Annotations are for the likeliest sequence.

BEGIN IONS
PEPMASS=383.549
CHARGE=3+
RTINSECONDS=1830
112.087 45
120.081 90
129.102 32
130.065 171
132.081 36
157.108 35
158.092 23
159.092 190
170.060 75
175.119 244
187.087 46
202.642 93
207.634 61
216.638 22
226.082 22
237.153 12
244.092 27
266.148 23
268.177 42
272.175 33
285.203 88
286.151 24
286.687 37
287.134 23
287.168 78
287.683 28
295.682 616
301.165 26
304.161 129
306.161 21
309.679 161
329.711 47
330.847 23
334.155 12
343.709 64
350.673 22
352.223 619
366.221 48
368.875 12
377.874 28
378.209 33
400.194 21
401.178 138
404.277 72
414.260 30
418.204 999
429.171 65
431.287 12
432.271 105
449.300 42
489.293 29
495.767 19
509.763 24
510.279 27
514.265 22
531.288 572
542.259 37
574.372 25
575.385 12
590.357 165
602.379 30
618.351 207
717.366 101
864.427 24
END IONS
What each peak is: y1 +R 175.119 | y2 +E 304.161 | y3 +N 418.204 | y4 +I 531.288 | y4²⁺ 266.148 | y5 +W 717.366 | b2 +RK 285.203 | b3 +F 432.271 | b3²⁺ 216.638 | b4 +W 618.351 | b4²⁺ 309.679 | b5²⁺ +I 366.221 | y1-H2O 157.108 | y1-NH3 158.092 | y2-H2O 286.151 | y2-NH3 287.134 | y3-H2O 400.194 | y3-NH3 401.178 | y4-NH3 514.265 | y5-NH3²⁺ 350.673 | b2-NH3 268.177 | b3-H2O 414.260 | b3-H2O²⁺ 207.634 | b4-NH3²⁺ 301.165 | a3 404.277 | a4 590.357 | parent-NH3³⁺ 377.874 | int. NE-H2O 226.082 | int. NE 244.092 | int. FW-CO 306.161 | int. FW 334.155 | imm. R-NH3 112.087 | imm. F 120.081 | imm. W 159.092 | parent-NH3³⁺ iso1 378.209
Best hit: RKFWINER [99%]
Elemental formula: C53H81N17O12; Theoretical neutral mass: 1147.6251 Da; Share of listed intensity explained: 62%; Cleavages seen: 6 of 7; Residues the ladder does not order: R1-K2

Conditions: The sample was taken from Homo sapiens. For digestion, trypsin was used. The fragmentation method was HCD.